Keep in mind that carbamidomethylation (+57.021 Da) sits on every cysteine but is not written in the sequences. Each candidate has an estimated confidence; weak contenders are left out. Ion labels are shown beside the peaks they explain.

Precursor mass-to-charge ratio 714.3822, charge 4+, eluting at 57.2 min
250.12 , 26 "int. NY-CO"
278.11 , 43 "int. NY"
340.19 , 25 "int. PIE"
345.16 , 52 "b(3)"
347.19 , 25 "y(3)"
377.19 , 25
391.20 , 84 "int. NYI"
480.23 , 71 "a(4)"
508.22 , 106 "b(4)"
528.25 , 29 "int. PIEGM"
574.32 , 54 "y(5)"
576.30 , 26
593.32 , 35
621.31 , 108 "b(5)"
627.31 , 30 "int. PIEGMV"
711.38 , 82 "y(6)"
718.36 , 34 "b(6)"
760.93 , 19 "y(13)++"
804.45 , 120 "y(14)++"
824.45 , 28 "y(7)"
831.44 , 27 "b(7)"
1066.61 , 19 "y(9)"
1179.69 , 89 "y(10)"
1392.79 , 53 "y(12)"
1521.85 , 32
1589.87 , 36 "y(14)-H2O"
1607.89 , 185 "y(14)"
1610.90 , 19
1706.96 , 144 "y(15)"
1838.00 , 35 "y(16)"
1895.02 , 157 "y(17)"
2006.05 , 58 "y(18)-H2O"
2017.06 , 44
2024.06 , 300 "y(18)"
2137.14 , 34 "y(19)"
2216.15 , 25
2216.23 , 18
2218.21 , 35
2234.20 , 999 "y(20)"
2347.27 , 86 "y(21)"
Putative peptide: MVNYIPIEGMVSQNVLNKIHNIEAK (very strong, 99%)
Elemental formula: C126H208N34O37S2 | Bond coverage: 17 of 24 | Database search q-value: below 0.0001 | From protein: DUF4403 family protein (D1632_02545, A0A3M7LI18) | Protein's organism: Chryseobacterium nematophagum | Order not shown by the fragments: M1-N3, N14-V15, N17-K18, N21-I22, E23-K25

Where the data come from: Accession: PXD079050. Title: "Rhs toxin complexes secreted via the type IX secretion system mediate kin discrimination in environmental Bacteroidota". The sample material stems from Chryseobacterium nematophagum. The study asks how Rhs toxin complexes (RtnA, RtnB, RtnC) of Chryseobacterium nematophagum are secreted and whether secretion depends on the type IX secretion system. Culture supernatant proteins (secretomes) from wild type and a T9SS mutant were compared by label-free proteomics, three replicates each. Experimental condition: material: culture supernatant (secreted proteins); genotype: wild type; time: overnight culture; extract: TCA precipitation. Protein cleavage by trypsin. Mass spectrometer used: timsTOF HT.